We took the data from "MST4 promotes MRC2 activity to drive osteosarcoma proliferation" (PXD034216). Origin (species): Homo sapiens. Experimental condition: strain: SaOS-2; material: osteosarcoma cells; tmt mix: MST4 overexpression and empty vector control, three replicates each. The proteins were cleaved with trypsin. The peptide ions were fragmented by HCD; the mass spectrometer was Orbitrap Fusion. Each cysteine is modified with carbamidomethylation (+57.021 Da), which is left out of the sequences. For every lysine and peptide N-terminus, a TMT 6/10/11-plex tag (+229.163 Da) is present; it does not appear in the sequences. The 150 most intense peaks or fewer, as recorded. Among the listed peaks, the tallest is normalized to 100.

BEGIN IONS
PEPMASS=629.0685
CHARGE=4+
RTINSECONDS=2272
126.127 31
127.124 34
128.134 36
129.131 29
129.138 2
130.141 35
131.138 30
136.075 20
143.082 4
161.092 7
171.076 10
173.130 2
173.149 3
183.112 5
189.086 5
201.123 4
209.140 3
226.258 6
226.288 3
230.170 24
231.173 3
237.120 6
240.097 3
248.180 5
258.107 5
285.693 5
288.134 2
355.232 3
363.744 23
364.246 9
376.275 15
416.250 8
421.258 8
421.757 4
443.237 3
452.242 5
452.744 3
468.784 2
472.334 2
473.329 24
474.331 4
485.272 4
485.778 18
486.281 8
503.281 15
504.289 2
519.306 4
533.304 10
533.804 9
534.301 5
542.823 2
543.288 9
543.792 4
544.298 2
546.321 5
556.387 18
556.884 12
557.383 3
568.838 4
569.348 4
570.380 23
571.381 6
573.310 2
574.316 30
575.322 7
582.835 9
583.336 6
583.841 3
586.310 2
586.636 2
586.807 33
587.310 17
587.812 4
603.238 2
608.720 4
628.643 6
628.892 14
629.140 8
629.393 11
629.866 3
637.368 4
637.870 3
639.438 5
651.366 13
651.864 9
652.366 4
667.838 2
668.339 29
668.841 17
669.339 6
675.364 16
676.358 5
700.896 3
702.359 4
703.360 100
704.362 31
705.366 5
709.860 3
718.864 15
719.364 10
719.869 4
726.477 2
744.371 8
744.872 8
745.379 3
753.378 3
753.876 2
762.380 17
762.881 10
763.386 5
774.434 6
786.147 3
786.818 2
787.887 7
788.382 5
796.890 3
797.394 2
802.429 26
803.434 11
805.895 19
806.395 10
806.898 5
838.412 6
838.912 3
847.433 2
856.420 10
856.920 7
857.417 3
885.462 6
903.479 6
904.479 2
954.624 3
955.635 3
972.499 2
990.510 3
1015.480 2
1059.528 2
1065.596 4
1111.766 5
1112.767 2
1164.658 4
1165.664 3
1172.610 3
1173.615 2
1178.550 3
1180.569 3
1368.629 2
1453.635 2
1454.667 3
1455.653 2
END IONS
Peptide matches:
1) WSAEVTSSTYSDEDRPPK | 0.99
Molecular formula: C104[13C]8H171N25[15N]2O38 | Precursor mass error: -1.5 ppm | Bonds covered: 17 of 17 | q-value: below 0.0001 | Source protein: ERBB receptor feedback inhibitor 1 (ERRFI1, Q9UJM3) | Taxon: Homo sapiens | Order not fixed by the main ion series: none
Identified fragments:
126.13 → reporter ion
127.12 → reporter ion
128.13 → reporter ion
129.13 → reporter ion
129.14 → reporter ion
130.14 → reporter ion
131.14 → reporter ion
136.08 → immonium Y
161.09 → internal-TS-CO
171.08 → internal-TS-H2O
173.13 → internal-VT-CO
183.11 → internal-VT-H2O
189.09 → internal-TS
201.12 → internal-VT
230.17 → cleaved tag
231.17 → cleaved tag 13C
285.69 → y3²⁺
355.23 → y4-NH3²⁺
363.74 → y4²⁺
364.25 → y4²⁺ 13C
376.28 → y1
416.25 → b1
421.26 → y5²⁺
421.76 → y5²⁺ 13C
473.33 → y2
474.33 → y2 13C
485.27 → b2-H2O
485.78 → y6²⁺
486.28 → y6²⁺ 13C
503.28 → b2
504.29 → b2 13C
543.29 → y7²⁺
543.79 → y7²⁺ 13C
544.30 → y7²⁺ 13C2
546.32 → a3
570.38 → y3
571.38 → y3 13C
574.32 → b3
575.32 → b3 13C
586.81 → y8²⁺
587.31 → y8²⁺ 13C
587.81 → y8²⁺ 13C2
668.34 → y9²⁺
668.84 → y9²⁺ 13C
669.34 → y9²⁺ 13C2
675.36 → a4
703.36 → b4
704.36 → b4 13C
705.37 → b4 13C2
709.86 → y10-H2O²⁺
718.86 → y10²⁺
719.36 → y10²⁺ 13C
719.87 → y10²⁺ 13C2
726.48 → y4
753.38 → y11-H2O²⁺
753.88 → y11-H2O²⁺ 13C
762.38 → y11²⁺
762.88 → y11²⁺ 13C
763.39 → y11²⁺ 13C2
774.43 → a5
796.89 → y12-H2O²⁺
797.39 → y12-H2O²⁺ 13C
802.43 → b5
803.43 → b5 13C
805.90 → y12²⁺
806.40 → y12²⁺ 13C
806.90 → y12²⁺ 13C2
856.42 → y13²⁺
856.92 → y13²⁺ 13C
857.42 → y13²⁺ 13C2
885.46 → b6-H2O
903.48 → b6
904.48 → b6 13C
972.50 → b7-H2O
990.51 → b7
1059.53 → b8-H2O
1172.61 → y8
1173.62 → y8 13C